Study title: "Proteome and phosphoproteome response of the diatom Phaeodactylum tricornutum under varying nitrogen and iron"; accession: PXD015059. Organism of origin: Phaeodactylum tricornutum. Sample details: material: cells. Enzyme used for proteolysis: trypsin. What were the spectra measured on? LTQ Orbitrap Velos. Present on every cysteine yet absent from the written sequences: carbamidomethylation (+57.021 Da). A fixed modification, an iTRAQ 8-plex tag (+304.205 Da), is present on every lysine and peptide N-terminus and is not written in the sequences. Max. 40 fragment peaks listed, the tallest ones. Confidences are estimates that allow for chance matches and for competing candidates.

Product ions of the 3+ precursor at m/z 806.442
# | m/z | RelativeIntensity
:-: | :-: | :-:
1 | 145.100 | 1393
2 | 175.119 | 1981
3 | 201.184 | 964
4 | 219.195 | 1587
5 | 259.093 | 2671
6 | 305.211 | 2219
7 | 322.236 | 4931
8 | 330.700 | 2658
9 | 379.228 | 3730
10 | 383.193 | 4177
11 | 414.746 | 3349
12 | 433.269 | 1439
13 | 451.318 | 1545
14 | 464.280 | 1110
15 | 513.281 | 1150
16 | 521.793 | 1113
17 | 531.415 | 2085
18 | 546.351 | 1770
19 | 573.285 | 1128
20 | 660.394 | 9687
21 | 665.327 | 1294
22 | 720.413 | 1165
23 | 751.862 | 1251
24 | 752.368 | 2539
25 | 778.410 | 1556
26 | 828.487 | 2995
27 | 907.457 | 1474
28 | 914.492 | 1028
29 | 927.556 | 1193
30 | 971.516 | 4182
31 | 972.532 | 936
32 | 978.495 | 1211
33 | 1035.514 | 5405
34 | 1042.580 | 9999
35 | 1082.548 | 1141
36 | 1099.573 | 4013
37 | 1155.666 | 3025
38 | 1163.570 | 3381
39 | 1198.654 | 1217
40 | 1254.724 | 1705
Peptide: QLNPAVDLVQGAELEM(ox)TIR (0.99)
PTMs: oxidation on M16
Intensity explained: 64%
Cleavages seen: 14 of 18
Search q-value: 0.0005
Matched peaks:
m/z 175.119: y1
m/z 665.327: y5
m/z 778.410: y6
m/z 907.457: y7
m/z 978.495: y8
m/z 1035.514: y9
m/z 1163.570: y10
m/z 433.269: b1
m/z 546.351: b2
m/z 660.394: b3
m/z 828.487: b5
m/z 927.556: b6
m/z 1042.580: b7
m/z 1155.666: b8
m/z 1254.724: b9
m/z 914.492: y8-CH4SO
m/z 971.516: y9-CH4SO
m/z 1099.573: y10-CH4SO
m/z 573.285: y10-H2O²⁺
m/z 383.193: int(PAVD)
m/z 305.211: tag ion